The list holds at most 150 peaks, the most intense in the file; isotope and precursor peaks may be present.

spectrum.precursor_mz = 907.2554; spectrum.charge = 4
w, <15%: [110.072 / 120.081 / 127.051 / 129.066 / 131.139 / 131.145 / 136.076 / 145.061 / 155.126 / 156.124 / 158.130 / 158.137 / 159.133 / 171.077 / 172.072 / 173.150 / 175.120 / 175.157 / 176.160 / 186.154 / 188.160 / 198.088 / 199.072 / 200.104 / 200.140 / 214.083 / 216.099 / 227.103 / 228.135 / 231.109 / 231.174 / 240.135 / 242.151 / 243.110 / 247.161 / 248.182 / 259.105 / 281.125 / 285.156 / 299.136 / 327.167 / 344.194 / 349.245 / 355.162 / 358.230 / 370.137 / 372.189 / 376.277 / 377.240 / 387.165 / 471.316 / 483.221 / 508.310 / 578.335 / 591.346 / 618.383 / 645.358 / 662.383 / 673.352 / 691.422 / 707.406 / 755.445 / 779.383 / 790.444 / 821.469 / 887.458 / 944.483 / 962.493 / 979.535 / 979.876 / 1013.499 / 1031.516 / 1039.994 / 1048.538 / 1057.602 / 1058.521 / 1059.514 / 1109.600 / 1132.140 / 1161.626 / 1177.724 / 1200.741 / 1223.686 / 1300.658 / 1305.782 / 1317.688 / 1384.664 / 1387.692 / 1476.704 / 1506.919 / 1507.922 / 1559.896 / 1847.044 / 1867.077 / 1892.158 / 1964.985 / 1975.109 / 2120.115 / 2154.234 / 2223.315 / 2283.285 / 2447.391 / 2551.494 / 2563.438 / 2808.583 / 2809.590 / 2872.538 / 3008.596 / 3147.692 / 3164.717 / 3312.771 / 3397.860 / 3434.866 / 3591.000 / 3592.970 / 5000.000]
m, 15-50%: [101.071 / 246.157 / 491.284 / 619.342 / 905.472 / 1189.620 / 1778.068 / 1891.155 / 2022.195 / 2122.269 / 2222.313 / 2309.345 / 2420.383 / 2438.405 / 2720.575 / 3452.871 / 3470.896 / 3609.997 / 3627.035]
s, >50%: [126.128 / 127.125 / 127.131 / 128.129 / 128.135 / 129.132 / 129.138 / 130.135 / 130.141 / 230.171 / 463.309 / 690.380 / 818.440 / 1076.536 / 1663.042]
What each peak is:
376.277,y1 +K[TMT6plex]
463.309,y2 +S
578.335,y3 +D
691.422,y4 +L
1177.724,y6 +K[TMT6plex]E
1305.782,y7 +Q
1663.042,y8 +K[TMT6plex]
1778.068,y9 +D
1891.155,y10 +L
2022.195,y11 +M
2222.313,y13 +TV
2309.345,y14 +S
2808.583,y19
377.240,b1 +[TMT6plex]-F
491.284,b2 +N
619.342,b3 +Q
690.380,b4 +A
818.440,b5 +Q
905.472,b6 +S
962.493,b7 +G
1076.536,b8 +N
1189.620,b9 +I
1317.688,b10 +Q
2420.383,y15-17
673.352,b4-17
887.458,b6-18
944.483,b7-18
1058.521,b8-18
1300.658,b10-17
1387.692,b11-17
349.245,a1
591.346,a3
662.383,a4
790.444,a5
1048.538,a8
1161.626,a9
127.051,internal-SG-18
145.061,internal-SG
172.072,internal-GN
198.088,internal-QS-18
200.104,internal-QA
200.140,internal-NI-28
216.099,internal-QS
228.135,internal-NI
242.151,internal-IQ
243.110,internal-NQ
259.105,internal-SGN
285.156,internal-GNI
372.189,internal-SGNI
387.165,internal-QSGN
101.071,imm Q
120.081,imm F
230.171,cleaved tag
126.128,reporter ion
127.125,reporter ion
127.131,reporter ion
128.129,reporter ion
128.135,reporter ion
129.132,reporter ion
129.138,reporter ion
130.135,reporter ion
130.141,reporter ion
131.139,reporter ion
131.145,reporter ion
231.174,cleaved tag isotope
1059.514,b8-18 isotope
1892.158,y10 isotope
2223.315,y13 isotope
2809.590,y19 isotope
Candidate: [TMT6plex]-FNQAQSGNIQSTVMLDK[TMT6plex]QK[TMT6plex]ELDSK[TMT6plex], 99%
Monoisotopic mass: 3624.9957 Da | Mass error: -0.9 ppm | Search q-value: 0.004 | Protein: Signal transducer and activator of transcription 1-alpha/beta (STAT1, P42224) | Observed mass: 3624.992 Da | Order taken from the database: T12-V13, K19-E20

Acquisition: In terms of species, the sample is from Homo sapiens. Protein cleavage by trypsin. The measurements were made on Q Exactive HF-X. Multiply charged fragments may be listed at their singly charged m/z, since the data were charge-deconvoluted.